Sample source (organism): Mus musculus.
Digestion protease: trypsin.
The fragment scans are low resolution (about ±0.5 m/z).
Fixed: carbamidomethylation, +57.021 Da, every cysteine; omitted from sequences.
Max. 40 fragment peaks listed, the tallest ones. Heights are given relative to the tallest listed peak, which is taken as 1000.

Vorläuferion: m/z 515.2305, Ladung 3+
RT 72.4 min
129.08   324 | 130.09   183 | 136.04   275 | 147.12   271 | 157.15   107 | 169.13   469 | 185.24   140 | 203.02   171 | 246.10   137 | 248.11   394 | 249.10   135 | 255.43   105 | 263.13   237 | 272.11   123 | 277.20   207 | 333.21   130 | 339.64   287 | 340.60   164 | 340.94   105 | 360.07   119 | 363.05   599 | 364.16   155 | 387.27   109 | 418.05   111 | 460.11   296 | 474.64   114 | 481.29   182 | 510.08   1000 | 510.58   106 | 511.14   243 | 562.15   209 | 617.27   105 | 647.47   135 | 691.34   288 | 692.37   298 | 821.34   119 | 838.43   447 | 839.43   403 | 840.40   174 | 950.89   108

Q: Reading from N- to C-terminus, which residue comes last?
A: Lysine (K)

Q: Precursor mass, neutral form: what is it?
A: The expression (m/z − 1.00728) × 3 evaluates to 1542.670 Da.

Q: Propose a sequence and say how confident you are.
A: SCDM[Oxidation]PVFENSITK, 99%

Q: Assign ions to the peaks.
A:
- b4, 510.08
- b3, 363.05
- y7, 838.43
- y2, 248.11
- y1-H2O, 129.08
- y6, 691.34
- y1, 147.12
- y5, 562.15
- b3 13C, 364.16
- y7-NH3, 821.34

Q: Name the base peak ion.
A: m/z 510.08 is assigned as b4, that is, the first 4 residues (SCDM), charge 1+.

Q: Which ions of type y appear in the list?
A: y1, y2, y5, y6 and y7.

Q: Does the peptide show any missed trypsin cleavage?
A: No, none.